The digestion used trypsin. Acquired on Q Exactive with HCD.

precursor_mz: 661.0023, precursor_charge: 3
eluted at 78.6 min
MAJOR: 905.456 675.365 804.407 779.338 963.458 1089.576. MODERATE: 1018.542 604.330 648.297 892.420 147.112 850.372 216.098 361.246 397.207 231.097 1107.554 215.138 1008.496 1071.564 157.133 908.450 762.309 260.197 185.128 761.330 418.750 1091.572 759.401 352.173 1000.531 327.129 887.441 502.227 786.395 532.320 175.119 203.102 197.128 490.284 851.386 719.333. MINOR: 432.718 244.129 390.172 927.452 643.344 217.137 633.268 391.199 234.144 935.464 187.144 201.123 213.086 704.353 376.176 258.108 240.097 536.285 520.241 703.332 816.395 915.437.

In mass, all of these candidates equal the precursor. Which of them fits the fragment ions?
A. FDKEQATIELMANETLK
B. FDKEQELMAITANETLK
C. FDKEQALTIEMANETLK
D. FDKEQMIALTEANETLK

Best fit: D

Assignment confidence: high
Marked peaks: 905.456 (y8) | 675.365 (y6) | 804.407 (y7) | 779.338 (b6) | 963.458 (b8) | 1089.576 (y10) | 1018.542 (y9) | 604.330 (y5) | 648.297 (b5) | 892.420 (b7) | 147.112 (y1) | 361.246 (y3) | 231.097 (internal TE) | 215.138 (internal LT) | 1071.564 (y10-H2O) | 157.133 (internal IA-CO) | 762.309 (b6-NH3) | 260.197 (y2) | 185.128 (internal IA) | 761.330 (b6-H2O) | 1000.531 (y9-H2O) | 887.441 (y8-H2O) | 502.227 (b4-H2O) | 786.395 (y7-H2O) | 203.102 (internal TE-CO) | 197.128 (internal LT-H2O) | 490.284 (y4) | 244.129 (internal DK) | 390.172 (b6(2+)) | 391.199 (b3) | 935.464 (a8) | 187.144 (internal LT-CO) | 213.086 (internal TE-H2O) | 258.108 (internal EQ) | 240.097 (internal EQ-H2O) | 536.285 (y10-H2O(2+)) | 520.241 (b4)